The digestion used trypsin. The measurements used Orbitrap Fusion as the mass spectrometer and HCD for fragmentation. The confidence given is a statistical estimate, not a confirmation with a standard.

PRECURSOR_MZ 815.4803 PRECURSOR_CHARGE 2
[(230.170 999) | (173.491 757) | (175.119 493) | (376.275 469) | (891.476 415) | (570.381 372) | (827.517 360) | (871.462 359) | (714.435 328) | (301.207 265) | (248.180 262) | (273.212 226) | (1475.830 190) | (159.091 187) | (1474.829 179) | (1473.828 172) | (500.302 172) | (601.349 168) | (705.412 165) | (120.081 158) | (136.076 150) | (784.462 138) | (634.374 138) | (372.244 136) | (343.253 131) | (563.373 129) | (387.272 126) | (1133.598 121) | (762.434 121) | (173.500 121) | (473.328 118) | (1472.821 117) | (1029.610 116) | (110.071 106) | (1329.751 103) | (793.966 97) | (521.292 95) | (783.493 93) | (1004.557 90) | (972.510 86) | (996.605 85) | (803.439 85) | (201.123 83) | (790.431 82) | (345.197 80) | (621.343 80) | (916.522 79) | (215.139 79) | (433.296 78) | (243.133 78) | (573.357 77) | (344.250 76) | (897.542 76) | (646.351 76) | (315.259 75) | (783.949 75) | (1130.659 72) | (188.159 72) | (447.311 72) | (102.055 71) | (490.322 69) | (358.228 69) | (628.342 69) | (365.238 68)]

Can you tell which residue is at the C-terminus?
The residue is arginine (R).

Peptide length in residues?
A total of 12 residues.

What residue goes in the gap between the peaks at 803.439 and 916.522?
A difference of 113.083 is observed; it matches leucine or isoleucine (L/I), residue mass 113.084.

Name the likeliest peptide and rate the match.
[TMT6plex]-AAQTLLWTELVR - confident, 99%

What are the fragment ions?
230.170	tag ion
175.119	y1
827.517	b6
714.435	b5
301.207	b1
273.212	a1
159.091	imm. W
500.302	b3
601.349	b4
372.244	b2
387.272	y3
1029.610	y8
1329.751	y11
803.439	y6
621.343	y10-NH3^2
916.522	y7
573.357	a4
344.250	a2
1130.659	y9
102.055	imm. E

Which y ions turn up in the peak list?
y1, y3, y6, y7, y8, y9 and y11.

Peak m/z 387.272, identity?
The ion y3 gives the peak at m/z 387.272; it corresponds to the last 3 residues (LVR), charge 1+.

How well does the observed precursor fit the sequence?
Error +0.5 ppm vs. calculated m/z 815.4799.

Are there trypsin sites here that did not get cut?
Zero.